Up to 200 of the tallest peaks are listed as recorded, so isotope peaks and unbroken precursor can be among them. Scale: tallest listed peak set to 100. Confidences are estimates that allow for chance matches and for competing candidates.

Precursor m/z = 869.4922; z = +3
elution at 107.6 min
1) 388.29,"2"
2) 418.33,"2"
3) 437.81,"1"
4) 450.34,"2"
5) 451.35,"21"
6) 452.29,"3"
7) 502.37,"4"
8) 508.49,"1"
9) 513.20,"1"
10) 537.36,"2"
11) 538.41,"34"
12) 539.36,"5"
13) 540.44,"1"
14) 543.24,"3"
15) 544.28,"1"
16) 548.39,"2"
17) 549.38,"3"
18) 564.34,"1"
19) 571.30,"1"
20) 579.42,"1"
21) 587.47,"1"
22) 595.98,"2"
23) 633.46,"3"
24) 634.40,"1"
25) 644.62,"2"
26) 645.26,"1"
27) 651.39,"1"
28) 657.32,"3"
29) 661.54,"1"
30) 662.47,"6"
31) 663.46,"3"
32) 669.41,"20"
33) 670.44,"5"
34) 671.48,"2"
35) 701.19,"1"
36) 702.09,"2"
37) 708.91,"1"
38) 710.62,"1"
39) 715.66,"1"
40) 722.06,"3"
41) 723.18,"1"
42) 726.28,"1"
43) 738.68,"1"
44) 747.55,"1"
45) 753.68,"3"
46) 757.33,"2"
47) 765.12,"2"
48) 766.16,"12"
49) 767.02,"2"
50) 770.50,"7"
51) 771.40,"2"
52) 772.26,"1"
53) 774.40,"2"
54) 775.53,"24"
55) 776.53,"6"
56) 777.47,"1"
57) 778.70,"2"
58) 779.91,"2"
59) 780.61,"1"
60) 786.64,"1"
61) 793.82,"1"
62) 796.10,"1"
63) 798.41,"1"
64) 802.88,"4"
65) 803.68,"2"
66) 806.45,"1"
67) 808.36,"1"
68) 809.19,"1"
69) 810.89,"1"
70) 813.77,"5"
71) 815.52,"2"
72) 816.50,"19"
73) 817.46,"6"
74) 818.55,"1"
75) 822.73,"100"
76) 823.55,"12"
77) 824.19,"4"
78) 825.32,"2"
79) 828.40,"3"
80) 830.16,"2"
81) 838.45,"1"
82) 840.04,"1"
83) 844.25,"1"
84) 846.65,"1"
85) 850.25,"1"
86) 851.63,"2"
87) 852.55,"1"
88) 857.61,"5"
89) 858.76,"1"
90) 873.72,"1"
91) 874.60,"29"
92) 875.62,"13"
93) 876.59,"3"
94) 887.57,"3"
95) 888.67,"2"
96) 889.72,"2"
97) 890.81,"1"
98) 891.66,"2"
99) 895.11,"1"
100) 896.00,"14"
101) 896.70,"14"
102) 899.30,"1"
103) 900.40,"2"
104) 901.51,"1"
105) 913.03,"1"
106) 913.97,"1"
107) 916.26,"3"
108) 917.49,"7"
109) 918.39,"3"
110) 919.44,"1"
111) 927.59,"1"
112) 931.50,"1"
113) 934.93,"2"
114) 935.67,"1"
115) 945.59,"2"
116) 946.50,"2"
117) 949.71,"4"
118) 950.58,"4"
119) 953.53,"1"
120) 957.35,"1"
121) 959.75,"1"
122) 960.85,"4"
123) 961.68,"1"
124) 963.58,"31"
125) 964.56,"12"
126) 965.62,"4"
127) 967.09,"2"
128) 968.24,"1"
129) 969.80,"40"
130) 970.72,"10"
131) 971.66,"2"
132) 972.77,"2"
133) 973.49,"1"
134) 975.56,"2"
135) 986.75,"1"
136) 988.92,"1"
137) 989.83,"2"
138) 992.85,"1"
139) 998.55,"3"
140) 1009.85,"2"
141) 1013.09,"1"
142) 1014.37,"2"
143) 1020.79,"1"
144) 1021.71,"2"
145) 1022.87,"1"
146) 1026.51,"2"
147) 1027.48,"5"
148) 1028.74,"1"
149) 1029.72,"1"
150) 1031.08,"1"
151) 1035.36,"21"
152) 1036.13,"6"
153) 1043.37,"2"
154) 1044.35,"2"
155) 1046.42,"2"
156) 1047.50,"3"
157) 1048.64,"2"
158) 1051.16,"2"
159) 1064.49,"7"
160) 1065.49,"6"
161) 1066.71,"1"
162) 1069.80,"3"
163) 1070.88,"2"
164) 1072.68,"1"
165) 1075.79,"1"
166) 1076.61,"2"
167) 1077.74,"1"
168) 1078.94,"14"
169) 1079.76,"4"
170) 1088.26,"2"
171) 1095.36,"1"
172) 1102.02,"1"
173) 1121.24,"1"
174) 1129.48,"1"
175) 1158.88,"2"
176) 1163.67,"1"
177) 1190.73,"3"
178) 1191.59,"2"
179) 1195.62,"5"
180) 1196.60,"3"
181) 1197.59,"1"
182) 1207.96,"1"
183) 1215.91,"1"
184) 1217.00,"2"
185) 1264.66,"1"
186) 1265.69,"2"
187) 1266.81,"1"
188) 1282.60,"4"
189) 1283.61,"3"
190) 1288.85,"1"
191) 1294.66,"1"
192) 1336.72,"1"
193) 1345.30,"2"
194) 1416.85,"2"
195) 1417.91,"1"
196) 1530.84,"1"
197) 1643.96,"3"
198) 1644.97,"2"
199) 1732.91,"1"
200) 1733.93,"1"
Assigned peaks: 451.35 [y1], 452.29 [y1+i], 538.41 [y2], 539.36 [y2+i], 549.38 [b2], 662.47 [b3], 663.46 [b3+i], 669.41 [y3], 670.44 [y3+i], 766.16 [b11^2], 775.53 [b4], 776.53 [b4+i], 816.50 [y4], 817.46 [y4+i], 822.73 [b12^2], 874.60 [b5], 875.62 [b5+i], 896.00 [b13^2], 963.58 [y5], 964.56 [y5+i], 969.80 [b14^2], 1035.36 [b15^2], 1076.61 [y6], 1077.74 [y6+i], 1078.94 [b16^2], 1190.73 [y7], 1191.59 [y7+i], 1416.85 [b10], 1417.91 [b10+i], 1643.96 [b12], 1644.97 [b12+i]
Assignment: [+304.2071]-LMIIVPTDTQNIFFMSK[+304.2071]
Match probability: 99%
PTMs: a TMTpro tag on the N-terminus and a TMTpro tag on K17
Molecular formula: C108[13C]14H198N22[15N]4O31S2
Calculated monoisotopic mass: 2605.4509 Da
Share of listed intensity explained: 56%
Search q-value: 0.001
Termini: one end was not made by the enzyme
Residues the ladder does not order: L1-M2, P6-Q10

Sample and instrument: Organism of origin: Homo sapiens. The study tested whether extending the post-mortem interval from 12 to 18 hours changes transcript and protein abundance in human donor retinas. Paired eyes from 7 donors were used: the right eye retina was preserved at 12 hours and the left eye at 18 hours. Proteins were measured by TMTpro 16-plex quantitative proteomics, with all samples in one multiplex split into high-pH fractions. Recorded for this sample: material: retina (macular punch inferior to fovea); mixed in multiplex: post-mortem interval 12 h and 18 h, 7 donors; fraction: high pH fraction 40% acetonitrile. Cleaved with trypsin. Fragmentation was carried out by CID, with Orbitrap Eclipse as the instrument. Fragment m/z values are accurate only to about 0.5.